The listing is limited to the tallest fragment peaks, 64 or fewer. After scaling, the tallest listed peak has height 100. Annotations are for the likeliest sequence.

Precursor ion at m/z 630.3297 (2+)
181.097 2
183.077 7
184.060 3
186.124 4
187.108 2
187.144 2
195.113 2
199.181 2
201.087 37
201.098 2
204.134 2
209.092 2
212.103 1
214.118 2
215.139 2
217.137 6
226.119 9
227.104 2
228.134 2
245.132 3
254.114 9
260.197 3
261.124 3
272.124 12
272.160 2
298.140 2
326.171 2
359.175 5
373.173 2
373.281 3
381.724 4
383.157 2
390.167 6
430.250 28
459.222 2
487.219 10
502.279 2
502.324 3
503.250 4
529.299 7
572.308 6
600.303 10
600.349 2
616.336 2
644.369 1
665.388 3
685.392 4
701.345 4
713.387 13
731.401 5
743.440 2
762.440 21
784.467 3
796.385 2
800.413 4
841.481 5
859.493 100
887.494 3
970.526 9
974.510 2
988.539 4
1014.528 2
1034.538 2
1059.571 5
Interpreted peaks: 260.197 [y(2)], 373.281 [y(3)], 502.324 [y(4)], 665.388 [y(5)], 762.440 [y(6)], 381.724 [y(6)^2], 859.493 [y(7)], 430.250 [y(7)^2], 988.539 [y(8)], 1059.571 [y(9)], 201.087 [b(2)], 272.124 [b(3)], 841.481 [y(7)-H2O], 970.526 [y(8)-H2O], 183.077 [b(2)-H2O], 254.114 [b(3)-H2O], 383.157 [b(4)-H2O], 195.113 [PP internal], 209.092 [EP-H2O internal], 227.104 [EP internal], 261.124 [PY internal], 298.140 [AEP internal], 390.167 [PYE internal], 487.219 [EPPY internal], 503.250 [PYEL internal], 600.303 [PPYEL internal], 616.336 [PYELL internal], 713.387 [PPYELL internal]
Proposed sequence: EAAEPPYELLK (very strong, 99%)
Mods: none; Calculated monoisotopic mass: 1258.6445 Da; Intensity explained: 75%; Bond coverage: 8 of 10; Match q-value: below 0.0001; Protein: Lipoprotein, putative (CT1119, Q8KDD5); Protein positions: 23-33; Neutral mass: 1258.645 Da
Looks chimeric with: LLM(+15.99)GSVAEAVVR (2+), giving 644.369 [y(6)], 743.440 [y(7)], 887.494 [y(9)], 1034.538 [y(10)]

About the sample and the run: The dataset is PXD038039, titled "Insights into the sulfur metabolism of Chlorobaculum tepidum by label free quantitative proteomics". In terms of species, the sample is from Chlorobaculum tepidum TLS. Sample details: material: whole cell lysate; time: 40 hours post incubation. Peptides were generated by digestion with trypsin. Ion dissociation was performed by HCD.